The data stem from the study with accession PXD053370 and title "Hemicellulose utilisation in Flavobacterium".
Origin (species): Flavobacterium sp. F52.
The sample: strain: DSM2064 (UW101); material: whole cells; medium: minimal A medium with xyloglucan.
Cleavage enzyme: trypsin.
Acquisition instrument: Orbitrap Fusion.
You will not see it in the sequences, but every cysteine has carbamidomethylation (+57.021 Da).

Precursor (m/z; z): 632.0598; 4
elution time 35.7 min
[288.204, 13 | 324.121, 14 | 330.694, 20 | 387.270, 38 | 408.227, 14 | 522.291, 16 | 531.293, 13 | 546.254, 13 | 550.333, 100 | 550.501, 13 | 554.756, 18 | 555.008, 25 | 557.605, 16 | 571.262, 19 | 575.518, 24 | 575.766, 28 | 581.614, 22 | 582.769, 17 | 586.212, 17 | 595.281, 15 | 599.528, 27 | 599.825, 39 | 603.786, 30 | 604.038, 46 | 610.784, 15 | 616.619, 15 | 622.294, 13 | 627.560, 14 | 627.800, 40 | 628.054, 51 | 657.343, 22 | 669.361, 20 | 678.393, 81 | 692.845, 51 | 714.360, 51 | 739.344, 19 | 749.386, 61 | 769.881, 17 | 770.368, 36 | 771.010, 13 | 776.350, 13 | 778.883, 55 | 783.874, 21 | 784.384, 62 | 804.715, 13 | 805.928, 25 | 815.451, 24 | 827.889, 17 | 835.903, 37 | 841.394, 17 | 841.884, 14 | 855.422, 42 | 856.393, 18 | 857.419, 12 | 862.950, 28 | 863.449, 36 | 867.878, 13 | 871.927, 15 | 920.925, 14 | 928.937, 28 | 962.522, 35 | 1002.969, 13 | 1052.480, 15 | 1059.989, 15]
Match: IIT[Dehydrated]PDFDANENDHVFHQYVLR
How sure: fair, 75%
Other contenders: IITPD[Dehydrated]FDANENDHVFHQYVLR - speculative, 5%; something unlisted - speculative, 20%
The site of the modification is ambiguous.
Annotated peaks (best match): 288.204: y2+, 387.270: y3+, 408.227: y6++, 522.291: b5+, 531.293: y8++, 550.333: y4+, 554.756: y18++++, 555.008: y18++++ M+1, 557.605: y13+++, 575.518: y19++++, 575.766: y19++++ M+1, 599.825: y9++, 603.786: y20++++, 604.038: y20++++ M+1, 616.619: b16+++, 627.560: parent-H2O++++, 627.800: parent-NH3++++, 628.054: parent-NH3++++ M+1, 657.343: y10++, 669.361: b6+, 678.393: y5+, 714.360: y11++, 739.344: y18+++, 769.881: y12-H2O++, 770.368: y12-NH3++, 778.883: y12++, 784.384: b7+, 804.715: y20+++, 815.451: y6+, 835.903: y13++, 855.422: b8+, 928.937: y15++, 962.522: y7+, 1059.989: y17++